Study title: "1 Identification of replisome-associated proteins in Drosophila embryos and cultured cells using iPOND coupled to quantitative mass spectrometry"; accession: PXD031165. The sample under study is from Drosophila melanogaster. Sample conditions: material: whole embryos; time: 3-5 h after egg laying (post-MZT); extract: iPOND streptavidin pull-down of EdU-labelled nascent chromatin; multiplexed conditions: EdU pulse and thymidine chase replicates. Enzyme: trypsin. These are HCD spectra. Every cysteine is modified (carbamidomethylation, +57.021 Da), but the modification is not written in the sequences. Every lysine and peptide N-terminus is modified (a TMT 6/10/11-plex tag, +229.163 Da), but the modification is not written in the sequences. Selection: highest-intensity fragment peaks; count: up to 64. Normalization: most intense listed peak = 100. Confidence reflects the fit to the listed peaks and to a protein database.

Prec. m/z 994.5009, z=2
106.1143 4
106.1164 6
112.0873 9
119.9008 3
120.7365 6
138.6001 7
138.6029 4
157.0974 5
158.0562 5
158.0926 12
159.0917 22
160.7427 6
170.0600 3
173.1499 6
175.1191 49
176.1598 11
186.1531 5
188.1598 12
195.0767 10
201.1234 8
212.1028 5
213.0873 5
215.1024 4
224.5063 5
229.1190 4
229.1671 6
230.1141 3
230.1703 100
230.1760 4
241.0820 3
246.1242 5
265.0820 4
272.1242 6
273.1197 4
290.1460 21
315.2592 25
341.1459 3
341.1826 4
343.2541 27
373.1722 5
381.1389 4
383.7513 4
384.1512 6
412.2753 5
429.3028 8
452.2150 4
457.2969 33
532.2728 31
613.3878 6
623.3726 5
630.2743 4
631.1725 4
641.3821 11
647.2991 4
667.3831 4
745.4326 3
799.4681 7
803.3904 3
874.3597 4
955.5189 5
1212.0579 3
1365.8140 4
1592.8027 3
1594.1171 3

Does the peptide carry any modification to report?
No, nothing to report.

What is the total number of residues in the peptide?
Residues: 15.

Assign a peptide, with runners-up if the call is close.
LNPSWQETGVDIEDR [0.99]

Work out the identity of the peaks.
| m/z | ion |
|---|---|
| 175.12 | y1 |
| 290.15 | y2 |
| 532.27 | y4 |
| 647.30 | y5 |
| 803.39 | y7 |
| 343.25 | b1 |
| 457.30 | b2 |
| 641.38 | b4 |
| 955.52 | b6 |
| 158.09 | y1-NH3 |
| 273.12 | y2-NH3 |
| 630.27 | y5-NH3 |
| 623.37 | b4-H2O |
| 315.26 | a1 |
| 429.30 | a2 |
| 613.39 | a4 |
| 157.10 | internal-GV |
| 201.12 | internal-DI-CO |
| 212.10 | internal-NP |
| 215.10 | internal-VD |
| 229.12 | internal-DI |
| 272.12 | internal-GVD |
| 373.17 | internal-TGVD |
| 112.09 | immonium R-NH3 |
| 159.09 | immonium W |
| 230.17 | intact tag |

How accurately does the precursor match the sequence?
Referenced to the computed m/z of 994.4998, the error is +1.1 ppm.